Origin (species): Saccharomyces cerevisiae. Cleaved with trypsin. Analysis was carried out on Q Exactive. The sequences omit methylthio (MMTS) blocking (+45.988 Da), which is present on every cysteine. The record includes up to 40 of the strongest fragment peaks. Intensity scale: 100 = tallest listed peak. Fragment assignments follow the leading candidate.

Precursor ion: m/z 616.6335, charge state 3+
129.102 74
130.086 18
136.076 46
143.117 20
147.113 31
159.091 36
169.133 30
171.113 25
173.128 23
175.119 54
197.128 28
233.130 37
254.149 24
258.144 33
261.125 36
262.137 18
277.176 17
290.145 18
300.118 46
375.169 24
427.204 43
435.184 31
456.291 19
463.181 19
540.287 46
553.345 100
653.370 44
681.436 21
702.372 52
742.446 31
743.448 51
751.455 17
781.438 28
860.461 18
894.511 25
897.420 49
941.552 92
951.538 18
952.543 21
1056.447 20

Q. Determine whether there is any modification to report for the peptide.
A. Yes, it carries oxidation on M9.

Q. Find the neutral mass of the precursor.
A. M = (m/z − 1.00728) × 3 = 1846.879 Da.

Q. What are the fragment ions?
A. y1 +R = 175.12, y2 +D = 290.15, y3 +H = 427.20, y4 +L = 540.29, y5 +L = 653.37, y7 +LQ = 894.51, b2 +IG = 171.11, y4-NH3++ = 262.14, b3-H2O = 254.15, a2 = 143.12

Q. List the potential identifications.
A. IGTGFSDEM(ox)LQLLHDR
Probability correct: 90%
Competing matches: n/a
Likely co-fragmented peptide: GGQYHGTLTFPSDYPYKPPAIR [z=4] - y4 = 456.29, y5 = 553.35, y6 = 681.44, y8 = 941.55